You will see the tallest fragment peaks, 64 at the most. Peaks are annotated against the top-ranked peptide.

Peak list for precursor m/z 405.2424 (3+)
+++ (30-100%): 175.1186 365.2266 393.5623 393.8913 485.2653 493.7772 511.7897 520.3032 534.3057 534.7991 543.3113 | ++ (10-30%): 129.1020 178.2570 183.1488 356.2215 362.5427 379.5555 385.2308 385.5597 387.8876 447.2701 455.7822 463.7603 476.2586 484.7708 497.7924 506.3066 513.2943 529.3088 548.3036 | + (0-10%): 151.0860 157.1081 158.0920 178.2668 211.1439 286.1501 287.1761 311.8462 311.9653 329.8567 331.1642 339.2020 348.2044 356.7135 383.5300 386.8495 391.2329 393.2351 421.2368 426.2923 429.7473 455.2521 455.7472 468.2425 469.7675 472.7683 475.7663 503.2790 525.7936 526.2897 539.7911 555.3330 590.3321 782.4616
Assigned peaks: y1 +R 175.1186 | y4(2+) +IRE 287.1761 | y5(2+) +R 365.2266 | y6(2+) +E 429.7473 | y7(2+) +Q 493.7772 | y8(2+) +V 543.3113 | y8(3+) 362.5427 | b7(2+) 455.7822 | b8(2+) +E 520.3032 | y1-H2O 157.1081 | y1-NH3 158.0920 | y2-H2O 286.1501 | y4-H2O 555.3330 | y5-H2O(2+) 356.2215 | y5-NH3(2+) 356.7135 | y6-NH3(2+) 421.2368 | y7-H2O(2+) 484.7708 | y8-H2O(2+) 534.3057 | y8-NH3(2+) 534.7991 | b2-NH3 211.1439 | b3-NH3 339.2020 | b4-NH3 468.2425 | b7-NH3(2+) 447.2701 | b8-NH3(2+) 511.7897 | internal-RIR 426.2923
Candidates, best first:
1. KVQERIRER [99%]
Elemental formula: C50H92N20O15
Monoisotopic mass: 1212.7051 Da
Precursor error: +0.2 ppm
Matched intensity: 53%
Bond coverage: 7 of 8
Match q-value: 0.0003
Species: Homo sapiens
Observed mass: 1212.705 Da

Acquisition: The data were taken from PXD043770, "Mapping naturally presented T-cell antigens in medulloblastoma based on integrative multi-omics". This sample is of Homo sapiens origin. The experiment did not involve protease digestion of the sample. Run on Orbitrap Fusion Lumos, fragmented with CID.